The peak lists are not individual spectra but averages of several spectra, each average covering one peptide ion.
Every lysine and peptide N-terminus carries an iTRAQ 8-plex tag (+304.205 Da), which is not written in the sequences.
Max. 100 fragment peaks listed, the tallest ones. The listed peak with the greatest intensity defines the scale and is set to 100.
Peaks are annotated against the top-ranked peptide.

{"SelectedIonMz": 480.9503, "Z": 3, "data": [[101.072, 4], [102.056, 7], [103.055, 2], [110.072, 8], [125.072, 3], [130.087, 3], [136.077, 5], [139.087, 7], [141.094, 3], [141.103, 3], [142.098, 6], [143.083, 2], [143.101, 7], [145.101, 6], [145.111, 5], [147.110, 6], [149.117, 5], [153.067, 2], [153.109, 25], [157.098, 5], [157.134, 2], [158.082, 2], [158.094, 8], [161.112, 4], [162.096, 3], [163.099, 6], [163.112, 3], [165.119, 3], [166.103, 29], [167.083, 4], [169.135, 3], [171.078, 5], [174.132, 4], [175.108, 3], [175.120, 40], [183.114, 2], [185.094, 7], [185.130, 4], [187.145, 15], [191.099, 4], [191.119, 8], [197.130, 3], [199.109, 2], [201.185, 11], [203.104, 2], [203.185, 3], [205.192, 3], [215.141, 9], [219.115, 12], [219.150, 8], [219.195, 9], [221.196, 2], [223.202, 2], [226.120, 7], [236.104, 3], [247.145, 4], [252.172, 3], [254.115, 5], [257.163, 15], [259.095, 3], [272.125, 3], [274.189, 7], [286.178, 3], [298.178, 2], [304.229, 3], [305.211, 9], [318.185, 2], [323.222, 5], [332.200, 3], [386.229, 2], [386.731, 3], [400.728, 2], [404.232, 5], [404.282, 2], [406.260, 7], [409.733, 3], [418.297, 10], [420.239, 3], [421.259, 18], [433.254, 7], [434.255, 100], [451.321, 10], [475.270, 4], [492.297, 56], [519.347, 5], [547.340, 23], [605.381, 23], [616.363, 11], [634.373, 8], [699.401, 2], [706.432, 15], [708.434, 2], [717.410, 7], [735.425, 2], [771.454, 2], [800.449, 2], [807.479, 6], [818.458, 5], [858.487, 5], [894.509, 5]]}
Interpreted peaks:
y1 +R: 175.120
y2 +V: 274.189
y3 +F: 421.259
y4 +A: 492.297
y5 +I: 605.381
y6 +T: 706.432
y7 +T: 807.479
y8 +S: 894.509
b1 +E: 434.255
b2 +I: 547.340
b3 +S: 634.373
b4 +T: 735.425
y1-NH3: 158.094
y2-NH3: 257.163
b3-H2O: 616.363
b4-H2O: 717.410
b5-H2O: 818.458
a1: 406.260
a2: 519.347
internal-IA-CO: 157.134
internal-TT-CO: 175.108
internal-TT-H2O: 185.094
internal-IA: 185.130
internal-TI-CO: 187.145
internal-AF-CO: 191.119
internal-TI-H2O: 197.130
internal-TT: 203.104
internal-TI: 215.141
internal-AF: 219.115
internal-FV-CO: 219.150
internal-FV: 247.145
internal-TIA: 286.178
internal-AFV: 318.185
internal-IAF: 332.200
internal-TIAF: 433.254
imm E: 102.056
cleaved tag: 305.211
Putative peptide: EISTTIAFVR (prob. 0.99)
PTMs: only the fixed ones
Formula: C58[13C]7H109N16[15N]O19
Theoretical neutral mass: 1439.8291 Da
Matched intensity: 61%
Backbone bonds with an ion: 9 of 9
Protein: Pyruvate dehydrogenase E1 component (aceE, P0AFG8)
Species: Escherichia coli
Order not fixed by the main ion series: none

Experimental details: The sample was prepared from Escherichia coli. Fragmented using HCD.